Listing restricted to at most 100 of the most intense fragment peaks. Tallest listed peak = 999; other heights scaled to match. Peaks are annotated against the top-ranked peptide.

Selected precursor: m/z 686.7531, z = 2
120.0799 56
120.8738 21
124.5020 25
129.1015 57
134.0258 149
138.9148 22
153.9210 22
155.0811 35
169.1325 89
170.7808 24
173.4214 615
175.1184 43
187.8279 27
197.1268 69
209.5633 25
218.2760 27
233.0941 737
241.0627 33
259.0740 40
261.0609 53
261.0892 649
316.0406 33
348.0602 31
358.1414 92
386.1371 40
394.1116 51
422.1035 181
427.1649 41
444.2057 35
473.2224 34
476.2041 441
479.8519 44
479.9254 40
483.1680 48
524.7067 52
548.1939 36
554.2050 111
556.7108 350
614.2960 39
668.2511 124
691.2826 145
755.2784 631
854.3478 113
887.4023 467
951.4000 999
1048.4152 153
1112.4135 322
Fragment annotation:
* 134.0258 = a1
* 169.1325 = internal-PV-28
* 175.1184 = y1
* 197.1268 = internal-PV
* 233.0941 = a2
* 259.0740 = internal-C[+58.0055]P
* 261.0892 = b2
* 358.1414 = internal-VC[+58.0055]P
* 394.1116 = a3
* 422.1035 = b3
* 444.2057 = y8-64^2
* 476.2041 = y8^2
* 483.1680 = y3
* 548.1939 = y9-17^2
* 554.2050 = y4
* 556.7108 = y9^2
* 668.2511 = y5
* 691.2826 = y6-64
* 755.2784 = y6
* 854.3478 = y7
* 887.4023 = y8-64
* 951.4000 = y8
* 1048.4152 = y9-64
* 1112.4135 = y9
Interpretation: C[+58.0055]VC[+58.0055]PVSNAM[+15.9949]C[+58.0055]R, high, 99%
Chemical formula: C51H85N15O21S4
Monoisotopic mass: 1371.4927 Da
Precursor mass error: -0.8 ppm
Bond coverage: 8 of 10
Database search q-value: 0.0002
From protein: EGF-containing fibulin-like extracellular matrix protein 1 (EFEMP1, Q12805)
Taxon: Homo sapiens
Observed mass: 1371.492 Da

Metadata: The biological source of the sample is Homo sapiens. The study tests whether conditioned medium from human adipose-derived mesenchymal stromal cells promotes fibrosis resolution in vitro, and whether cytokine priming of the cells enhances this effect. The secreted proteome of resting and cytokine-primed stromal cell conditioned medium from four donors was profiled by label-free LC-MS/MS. Recorded for this sample: strain: adipose-derived mesenchymal stromal cells; material: conditioned medium; treatment: none (resting); extract: proteins retained on 3 kDa filter. Proteolytic enzyme: trypsin. Mass spectrometer used: Orbitrap Fusion.